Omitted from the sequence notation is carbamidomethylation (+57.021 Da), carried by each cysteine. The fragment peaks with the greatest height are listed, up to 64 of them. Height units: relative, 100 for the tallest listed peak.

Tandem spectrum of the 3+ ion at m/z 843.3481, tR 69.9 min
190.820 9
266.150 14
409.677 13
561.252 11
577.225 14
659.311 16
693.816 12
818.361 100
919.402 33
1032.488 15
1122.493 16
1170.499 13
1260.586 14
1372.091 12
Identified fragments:
  818.361 y8
  409.677 y8(2+)
  919.402 y9 +T
  1032.488 y10 +L
  1260.586 y12 +PM
  577.225 b9(2+)
  1170.499 b10-H3PO4
Peptide candidates: {"KRNS[Phospho]NENDDDPMLTPGGDDTEK": "60%", "none of these": "40%"}
Neutral mass: 2527.022 Da

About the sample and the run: organism=Caenorhabditis elegans. Sample conditions: material: whole animals, neuronal proteins labelled by TurboID; genotype: pan-neuronal pkc-1(A160E) gain of function; pan-neuronal TurboID; time: young adult; extract: streptavidin-enriched proteins, phosphopeptides. The protease used was trypsin. Recorded with HCD fragmentation (instrument: Q Exactive HF).